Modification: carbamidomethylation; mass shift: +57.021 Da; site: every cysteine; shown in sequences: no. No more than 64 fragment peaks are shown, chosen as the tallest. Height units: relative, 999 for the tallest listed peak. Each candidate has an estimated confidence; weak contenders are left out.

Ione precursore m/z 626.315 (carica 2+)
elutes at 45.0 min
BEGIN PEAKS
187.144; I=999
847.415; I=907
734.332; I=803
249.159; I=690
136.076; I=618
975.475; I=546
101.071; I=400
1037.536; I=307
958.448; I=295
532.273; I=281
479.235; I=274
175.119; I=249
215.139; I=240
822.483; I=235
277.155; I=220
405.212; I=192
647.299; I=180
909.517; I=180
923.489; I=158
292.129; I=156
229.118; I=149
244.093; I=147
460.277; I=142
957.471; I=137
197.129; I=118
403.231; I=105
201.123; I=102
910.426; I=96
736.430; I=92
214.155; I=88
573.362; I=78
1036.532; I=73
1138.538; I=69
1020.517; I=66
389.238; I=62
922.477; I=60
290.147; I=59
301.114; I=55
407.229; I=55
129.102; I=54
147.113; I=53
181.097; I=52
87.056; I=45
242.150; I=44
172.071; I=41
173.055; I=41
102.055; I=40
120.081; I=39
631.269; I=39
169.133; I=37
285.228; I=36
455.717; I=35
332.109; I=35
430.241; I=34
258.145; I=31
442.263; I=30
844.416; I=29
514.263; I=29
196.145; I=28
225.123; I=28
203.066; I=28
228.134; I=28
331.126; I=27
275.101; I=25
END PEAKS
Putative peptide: LYQLSDELDR - 99%
Monoisotopic mass: 1250.6143 Da; Explained intensity: 63%; From protein: D-arabinono-1,4-lactone oxidase (SMACR_02909, A0A8S8ZZR2); Location: 123-132; Precursor neutral mass: 1250.615 Da
Ions assigned: 847.42 -> y(7); 734.33 -> y(6); 249.16 -> a(2); 136.08 -> imm Y; 975.48 -> y(8); 101.07 -> imm Q; 958.45 -> y(8)-NH3; 532.27 -> y(4); 479.24 -> y(8)-H2O++; 175.12 -> y(1); 277.16 -> b(2); 405.21 -> b(3); 647.30 -> y(5); 292.13 -> int(YQ); 229.12 -> int(LD); 957.47 -> y(8)-H2O; 403.23 -> y(3); 201.12 -> int(LS); 214.16 -> int(QL-CO); 1138.54 -> y(9); 290.15 -> y(2); 242.15 -> int(QL); 102.06 -> imm E; 332.11 -> int(SDE); 514.26 -> y(4)-H2O; 203.07 -> int(SD)
Probable co-eluting peptide: TLNGEYIALEK [z=2] - 147.11 -> y(1); 215.14 -> b(2); 389.24 -> y(3); 460.28 -> y(4); 573.36 -> y(5); 736.43 -> y(6); 1036.53 -> y(9)

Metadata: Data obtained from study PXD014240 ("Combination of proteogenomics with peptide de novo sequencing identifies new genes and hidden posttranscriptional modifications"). In terms of species, the sample is from Sordaria macrospora. Proteogenomics study refining the genome annotation of the model fungus Sordaria macrospora by combining database searches, six-frame translation and de novo peptide sequencing. Wild-type mycelium was grown in different media (BMM, CM, SWG) and for different times (2 to 7 days) to cover developmental and physiological states, including detection of A-to-I RNA editing events. Recorded for this sample: strain: R19027 (wild type); genotype: wild type; genome: PRJNA391581; material: mycelium; time: 7 days; medium: BMM liquid medium; method: trypsin digestion, pH 8. Cleavage enzyme: trypsin.